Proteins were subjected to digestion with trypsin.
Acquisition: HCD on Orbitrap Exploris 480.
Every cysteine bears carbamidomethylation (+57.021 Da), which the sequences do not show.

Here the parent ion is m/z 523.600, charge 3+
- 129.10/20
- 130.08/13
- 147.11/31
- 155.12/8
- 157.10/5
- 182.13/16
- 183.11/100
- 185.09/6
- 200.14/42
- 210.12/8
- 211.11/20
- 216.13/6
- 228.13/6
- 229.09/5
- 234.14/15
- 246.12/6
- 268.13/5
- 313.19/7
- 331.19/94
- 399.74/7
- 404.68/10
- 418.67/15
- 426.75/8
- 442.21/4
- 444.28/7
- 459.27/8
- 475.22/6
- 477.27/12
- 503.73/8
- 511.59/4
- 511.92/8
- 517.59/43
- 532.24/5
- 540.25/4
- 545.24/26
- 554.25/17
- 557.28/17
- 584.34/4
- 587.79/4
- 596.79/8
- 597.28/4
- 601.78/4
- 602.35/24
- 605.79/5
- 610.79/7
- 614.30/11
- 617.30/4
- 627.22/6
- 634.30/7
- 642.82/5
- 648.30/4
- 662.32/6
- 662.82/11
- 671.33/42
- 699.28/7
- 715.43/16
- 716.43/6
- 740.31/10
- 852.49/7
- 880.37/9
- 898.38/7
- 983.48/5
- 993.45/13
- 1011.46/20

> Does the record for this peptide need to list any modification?
No, there is none to report.

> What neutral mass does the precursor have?
Result 1567.778 Da; calc: (m/z − 1.00728) × 3.

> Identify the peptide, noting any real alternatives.
QVGGNCTHLGTIPSK, 99%

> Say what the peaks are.
129.10 is y1-H2O; 130.08 is y1-NH3; 147.11 is y1; 157.10 is y3-H2O++; 185.09 is int. PS; 200.14 is a2; 210.12 is b2-H2O; 211.11 is b2-NH3; 216.13 is y2-H2O; 228.13 is b2; 229.09 is int. GGN; 234.14 is y2; 268.13 is b3-NH3; 313.19 is y3-H2O; 331.19 is y3; 418.67 is b8-H2O++; 426.75 is y8++; 444.28 is y4; 475.22 is b9-H2O++; 477.27 is y9++; 503.73 is b10-H2O++; 517.59 is parent-H2O+++; 554.25 is b11-H2O++; 557.28 is y10++; 584.34 is y6-H2O; 602.35 is y6; 605.79 is y11-NH3++; 610.79 is b12-H2O++; 614.30 is y11++; 634.30 is y12-NH3++; 642.82 is y12++; 662.32 is y13-H2O++; 662.82 is y13-NH3++; 671.33 is y13++; 699.28 is b7-H2O; 715.43 is y7; 852.49 is y8